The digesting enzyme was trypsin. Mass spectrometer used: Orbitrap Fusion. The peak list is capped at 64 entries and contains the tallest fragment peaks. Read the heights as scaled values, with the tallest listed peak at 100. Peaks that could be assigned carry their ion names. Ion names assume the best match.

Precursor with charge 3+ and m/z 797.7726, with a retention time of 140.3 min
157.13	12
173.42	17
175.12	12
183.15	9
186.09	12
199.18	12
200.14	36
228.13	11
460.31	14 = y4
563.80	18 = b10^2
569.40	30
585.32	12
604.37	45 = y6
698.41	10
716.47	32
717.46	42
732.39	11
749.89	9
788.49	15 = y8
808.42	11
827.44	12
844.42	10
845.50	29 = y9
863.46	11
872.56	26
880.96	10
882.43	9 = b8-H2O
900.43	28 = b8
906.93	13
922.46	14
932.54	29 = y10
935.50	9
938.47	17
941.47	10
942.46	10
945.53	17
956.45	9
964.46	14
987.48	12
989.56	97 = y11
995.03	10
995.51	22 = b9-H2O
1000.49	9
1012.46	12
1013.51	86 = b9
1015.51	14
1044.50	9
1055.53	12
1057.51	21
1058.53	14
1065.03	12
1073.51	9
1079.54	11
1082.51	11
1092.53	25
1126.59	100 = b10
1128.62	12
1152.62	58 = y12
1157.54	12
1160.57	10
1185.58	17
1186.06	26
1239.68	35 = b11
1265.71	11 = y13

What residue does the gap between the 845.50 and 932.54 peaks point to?
With a residue mass of 87.03, serine (S) matches the gap of 87.04.

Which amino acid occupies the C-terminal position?
K = lysine.

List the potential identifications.
ADLEKDDLLLIYGSGALGSSILK
Confidence in the match: 0.99

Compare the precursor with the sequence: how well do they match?
m/z calculated: 797.7721. Resulting error: +0.6 ppm.

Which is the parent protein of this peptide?
Alcohol dehydrogenase catalytic domain-containing protein (GPL26_23390, A0A3E2VFH9, Enterocloster citroniae), residues 157 to 179 (not unique: other genes encoding it, 1).

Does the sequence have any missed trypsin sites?
Number missed: 1, directly after K5.